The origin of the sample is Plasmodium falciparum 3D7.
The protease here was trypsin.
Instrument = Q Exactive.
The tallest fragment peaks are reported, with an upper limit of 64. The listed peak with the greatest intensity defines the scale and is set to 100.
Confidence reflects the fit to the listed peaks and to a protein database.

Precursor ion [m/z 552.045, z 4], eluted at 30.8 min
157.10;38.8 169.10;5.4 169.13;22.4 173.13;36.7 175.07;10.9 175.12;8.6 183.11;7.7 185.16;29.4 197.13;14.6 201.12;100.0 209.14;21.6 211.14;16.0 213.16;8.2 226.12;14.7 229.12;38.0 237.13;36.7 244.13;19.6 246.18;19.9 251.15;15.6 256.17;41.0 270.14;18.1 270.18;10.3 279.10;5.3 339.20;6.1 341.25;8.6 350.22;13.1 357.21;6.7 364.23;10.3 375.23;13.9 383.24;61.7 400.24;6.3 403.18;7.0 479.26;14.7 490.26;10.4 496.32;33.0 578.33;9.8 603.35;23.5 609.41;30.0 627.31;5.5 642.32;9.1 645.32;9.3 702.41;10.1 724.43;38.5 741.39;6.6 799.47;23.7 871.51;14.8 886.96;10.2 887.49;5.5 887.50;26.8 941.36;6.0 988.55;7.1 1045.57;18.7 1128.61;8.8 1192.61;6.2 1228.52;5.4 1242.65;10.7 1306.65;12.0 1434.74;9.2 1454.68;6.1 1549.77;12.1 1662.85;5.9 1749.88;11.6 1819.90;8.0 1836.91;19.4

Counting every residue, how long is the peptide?
Peptide length = 20 residues.

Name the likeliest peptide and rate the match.
#1 VGVISSIDKNM[Oxidation]GTYDIIHVK	high

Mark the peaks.
157.10: b2
246.18: y2
256.17: b3
270.18: int. GVI
350.22: int. IHV
357.21: int. IDK
364.23: int. IIH
383.24: y3
403.18: int. SSID
479.26: int. DIIH
496.32: y4
609.41: y5
724.43: y6
887.50: y7
988.55: y8
1045.57: y9
1128.61: y10-CH4SO
1192.61: y10
1242.65: y11-CH4SO
1306.65: y11
1434.74: y12
1549.77: y13
1662.85: y14
1749.88: y15
1819.90: y16-NH3
1836.91: y16

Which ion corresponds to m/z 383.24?
Assignment for m/z 383.24: y3, i.e. the last 3 residues (HVK), charge 1+.

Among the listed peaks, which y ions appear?
y2, y3, y4, y5, y6, y7, y8, y9, y10, y11, y12, y13, y14, y15 and y16.

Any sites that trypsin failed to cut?
1 (after K9).

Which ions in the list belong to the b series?
b2 and b3.